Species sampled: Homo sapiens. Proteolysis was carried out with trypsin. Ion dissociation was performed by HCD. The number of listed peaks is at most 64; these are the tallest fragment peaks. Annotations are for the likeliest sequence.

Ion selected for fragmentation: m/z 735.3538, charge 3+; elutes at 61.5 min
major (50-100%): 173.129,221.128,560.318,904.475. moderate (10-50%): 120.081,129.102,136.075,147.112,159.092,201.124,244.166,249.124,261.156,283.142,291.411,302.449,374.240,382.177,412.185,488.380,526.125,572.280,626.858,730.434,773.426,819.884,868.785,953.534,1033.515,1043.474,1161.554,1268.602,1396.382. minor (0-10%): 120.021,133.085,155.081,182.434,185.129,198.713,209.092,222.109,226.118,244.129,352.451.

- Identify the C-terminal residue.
  Lysine (K).

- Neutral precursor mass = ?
  2203.040 Da. Working: subtract the proton mass 1.00728 from the m/z, then multiply by 3.

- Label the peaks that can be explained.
  - y1 +K, 147.112
- y2 +N, 261.156
- y3 +L, 374.240
- y4 +W, 560.318
- y6 +NV, 773.426
- y7 +M, 904.475
- y8 +E, 1033.515
- y9 +Q, 1161.554
- b2 +TF, 249.124
- b3 +Y, 412.185
- b9, 1043.474
- y1-H2O, 129.102
- y2-NH3, 244.129
- y9-H2O++, 572.280
- a2, 221.128
- YFA internal, 382.177
- imm. F, 120.081
- imm. Y, 136.075
- imm. W, 159.092

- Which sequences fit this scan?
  {"TFYFAAENVQEMNVWLNK": "99%"}

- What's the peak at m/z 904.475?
  m/z 904.475 is due to y7, that is, the last 7 residues (MNVWLNK), charge 1+.

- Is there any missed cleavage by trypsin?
  No.

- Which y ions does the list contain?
  y1, y2, y3, y4, y6, y7, y8 and y9.